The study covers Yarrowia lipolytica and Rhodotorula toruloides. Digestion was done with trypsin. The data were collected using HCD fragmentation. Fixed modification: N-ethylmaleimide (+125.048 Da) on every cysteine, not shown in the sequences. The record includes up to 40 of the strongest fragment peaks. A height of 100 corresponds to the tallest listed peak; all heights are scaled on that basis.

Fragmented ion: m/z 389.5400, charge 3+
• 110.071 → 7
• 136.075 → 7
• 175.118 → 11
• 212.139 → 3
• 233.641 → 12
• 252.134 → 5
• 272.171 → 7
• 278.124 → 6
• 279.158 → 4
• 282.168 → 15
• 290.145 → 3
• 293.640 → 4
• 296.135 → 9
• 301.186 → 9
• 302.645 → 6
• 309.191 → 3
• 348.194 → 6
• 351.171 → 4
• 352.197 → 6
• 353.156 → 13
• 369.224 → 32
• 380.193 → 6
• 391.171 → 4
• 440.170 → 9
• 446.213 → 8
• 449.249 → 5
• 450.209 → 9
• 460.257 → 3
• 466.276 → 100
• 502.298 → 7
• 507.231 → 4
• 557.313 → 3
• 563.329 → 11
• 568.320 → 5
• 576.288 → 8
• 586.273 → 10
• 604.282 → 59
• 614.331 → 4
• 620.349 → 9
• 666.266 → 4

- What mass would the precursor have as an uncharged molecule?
  The value is 1165.598 Da, the product of (m/z − 1.00728) and 3.

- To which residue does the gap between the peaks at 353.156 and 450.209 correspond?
  A gap of 97.053 fits proline (P), residue mass 97.053.

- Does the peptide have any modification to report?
  Negative.

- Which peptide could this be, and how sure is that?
  SAHGPPGPPPPR
Reliability: very strong

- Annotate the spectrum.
  175.118 y1; 272.171 y2; 369.224 y3; 466.276 y4; 233.641 y4²⁺; 563.329 y5; 282.168 y5²⁺; 620.349 y6; 296.135 b3; 353.156 b4; 450.209 b5; 604.282 b7; 302.645 b7²⁺; 351.171 b8²⁺; 352.197 y3-NH3; 449.249 y4-NH3; 278.124 b3-H2O; 586.273 b7-H2O; 293.640 b7-H2O²⁺; 576.288 a7; 252.134 int GPP; 110.071 H immonium